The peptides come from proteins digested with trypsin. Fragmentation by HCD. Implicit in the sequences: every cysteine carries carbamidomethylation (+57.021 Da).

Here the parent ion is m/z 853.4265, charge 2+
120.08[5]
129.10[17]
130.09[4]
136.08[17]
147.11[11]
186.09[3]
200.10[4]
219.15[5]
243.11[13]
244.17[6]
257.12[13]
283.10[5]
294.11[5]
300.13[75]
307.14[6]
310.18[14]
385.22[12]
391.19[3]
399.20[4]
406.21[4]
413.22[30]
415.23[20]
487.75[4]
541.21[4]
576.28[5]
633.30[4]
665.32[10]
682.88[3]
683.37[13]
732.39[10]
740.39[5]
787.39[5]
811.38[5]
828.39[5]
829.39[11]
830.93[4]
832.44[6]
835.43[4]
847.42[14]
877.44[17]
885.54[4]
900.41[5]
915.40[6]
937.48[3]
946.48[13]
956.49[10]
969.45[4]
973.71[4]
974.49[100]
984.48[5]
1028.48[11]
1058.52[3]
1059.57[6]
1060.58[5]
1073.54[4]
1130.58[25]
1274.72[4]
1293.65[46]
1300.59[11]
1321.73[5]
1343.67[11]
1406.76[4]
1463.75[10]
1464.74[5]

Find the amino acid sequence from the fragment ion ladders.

Precursor: m/z 853.4265; charge: 2+; neutral mass: 1704.838 Da.

y ions read from the C-terminal end; the starting point is water plus a proton (19.018):
y1 147.11: +128.09 = K
y2 310.18: +163.07 = Y
y ion 740.39: +430.21 = a stretch that the mass alone does not identify
y ion 877.44: +137.05 = H
y ion 974.49: +97.05 = P
y ion 1130.58: +156.09 = a gap (could be R, or G + V, in either order)
y ion 1293.65: +163.07 = Y
y ion 1463.75: +170.10 = a gap (could be A + V, or G + L/I, in either order)
From the last y ion to the intact peptide (MH+): 242.10 = a gap (could be N + Q, in either order)

b-ion ladder, read starting at the N-terminus, from a single proton (1.007):
b2 243.11: +242.10 = a gap (could be N + Q, in either order)
b3 300.13: +57.02 = G
b4 413.22: +113.09 = L/I
b5 576.28: +163.06 = Y
b6 633.30: +57.02 = G

Between the cleavages of b 633.30 and y 974.49, by the precursor mass: 99.06 = V

Partial sequence: [242.10 Da]GLYGVPH[430.21 Da]YK. L stands for leucine or isoleucine, which have the same mass.

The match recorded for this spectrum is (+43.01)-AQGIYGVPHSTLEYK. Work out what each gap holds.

242.10: (+43.01)-AQ, 242.102 by calculation
430.21: STLE, 430.206 by calculation
Its calculated mass is 1704.847 Da, and the precursor gives 1704.838.

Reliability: 90%
Fragment assignments: y1+ +K at 147.11; y2+ +Y at 310.18; y6+ at 740.39; y7+ +H at 877.44; y8+ +P at 974.49; y8++ at 487.75; y10+ +GV at 1130.58; y11+ +Y at 1293.65; y13+ +GI at 1463.75; y13++ at 732.39; b2+ +(+43.01)-AQ at 243.11; b3+ +G at 300.13; b4+ +I at 413.22; b5+ +Y at 576.28; b6+ +G at 633.30; y1-H2O+ at 129.10; y1-NH3+ at 130.09; y8-H2O+ at 956.49; b3-NH3+ at 283.10; a4+ at 385.22; int(QG) at 186.09; imm. Y at 136.08